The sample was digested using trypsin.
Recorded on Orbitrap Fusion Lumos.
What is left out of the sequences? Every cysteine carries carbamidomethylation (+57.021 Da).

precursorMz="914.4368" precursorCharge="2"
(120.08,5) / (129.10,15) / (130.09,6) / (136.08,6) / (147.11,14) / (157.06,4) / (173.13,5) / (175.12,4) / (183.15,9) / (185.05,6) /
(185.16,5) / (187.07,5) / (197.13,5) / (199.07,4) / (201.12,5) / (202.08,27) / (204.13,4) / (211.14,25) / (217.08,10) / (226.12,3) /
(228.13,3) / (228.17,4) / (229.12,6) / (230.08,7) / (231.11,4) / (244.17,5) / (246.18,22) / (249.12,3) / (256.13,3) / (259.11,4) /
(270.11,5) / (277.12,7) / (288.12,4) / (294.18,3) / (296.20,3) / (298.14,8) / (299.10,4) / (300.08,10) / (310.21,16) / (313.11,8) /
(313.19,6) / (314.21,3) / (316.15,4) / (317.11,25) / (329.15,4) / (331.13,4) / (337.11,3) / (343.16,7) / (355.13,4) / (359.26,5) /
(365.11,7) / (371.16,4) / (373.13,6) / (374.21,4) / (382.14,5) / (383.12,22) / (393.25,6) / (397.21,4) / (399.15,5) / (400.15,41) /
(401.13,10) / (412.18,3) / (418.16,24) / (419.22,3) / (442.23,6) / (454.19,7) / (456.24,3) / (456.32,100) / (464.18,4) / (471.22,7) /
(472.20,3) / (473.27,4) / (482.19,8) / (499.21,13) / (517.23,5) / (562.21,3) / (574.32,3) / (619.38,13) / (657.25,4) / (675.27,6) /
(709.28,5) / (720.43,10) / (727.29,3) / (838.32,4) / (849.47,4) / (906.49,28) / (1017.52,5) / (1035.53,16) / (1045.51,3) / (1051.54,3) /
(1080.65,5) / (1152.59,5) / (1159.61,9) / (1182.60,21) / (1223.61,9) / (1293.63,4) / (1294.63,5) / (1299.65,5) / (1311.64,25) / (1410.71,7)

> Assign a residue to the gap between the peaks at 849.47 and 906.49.
The gap is 57.02, which matches glycine (G), residue mass 57.02.

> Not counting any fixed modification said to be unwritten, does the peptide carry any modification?
The answer is no.

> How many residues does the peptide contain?
Residue count: 16.

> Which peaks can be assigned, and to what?
120.08 -> imm(F), 129.10 -> y1-H2O, 130.09 -> y1-NH3, 136.08 -> imm(Y), 147.11 -> y1, 173.13 -> internal TV-CO, 183.15 -> internal PL-CO, 185.05 -> b2-NH3, 187.07 -> internal EG, 199.07 -> internal DT-H2O, 201.12 -> internal TV, 202.08 -> b2, 211.14 -> internal PL, 217.08 -> internal DT, 228.17 -> y2-H2O, 229.12 -> internal VE, 230.08 -> internal ND, 246.18 -> y2, 249.12 -> internal EF-CO, 259.11 -> internal EF-H2O, 270.11 -> internal GET-H2O, 277.12 -> internal EF, 288.12 -> internal GET, 298.14 -> internal DTV-H2O, 299.10 -> b3-H2O, 300.08 -> b3-NH3, 310.21 -> internal PLV, 313.11 -> internal NDT-H2O, 316.15 -> internal DTV, 317.11 -> b3, 331.13 -> internal NDT, 359.26 -> y3, 374.21 -> internal YPL, 400.15 -> b4-H2O, 401.13 -> b4-NH3, 418.16 -> b4, 456.32 -> y4, 473.27 -> internal YPLV, 499.21 -> b5-H2O, 517.23 -> b5, 619.38 -> y5, 720.43 -> y6, 849.47 -> y7, 906.49 -> y8, 1017.52 -> y9-H2O, 1035.53 -> y9, 1182.60 -> y10, 1293.63 -> y11-H2O, 1294.63 -> y11-H2O isotope, 1311.64 -> y11, 1410.71 -> y12

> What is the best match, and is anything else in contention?
SNDTVEFEGETYPLVK
Match probability: 99%

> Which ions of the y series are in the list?
y1, y2, y3, y4, y5, y6, y7, y8, y9, y10, y11 and y12.

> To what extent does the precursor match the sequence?
Theory gives m/z 914.4360; the error is then +0.9 ppm.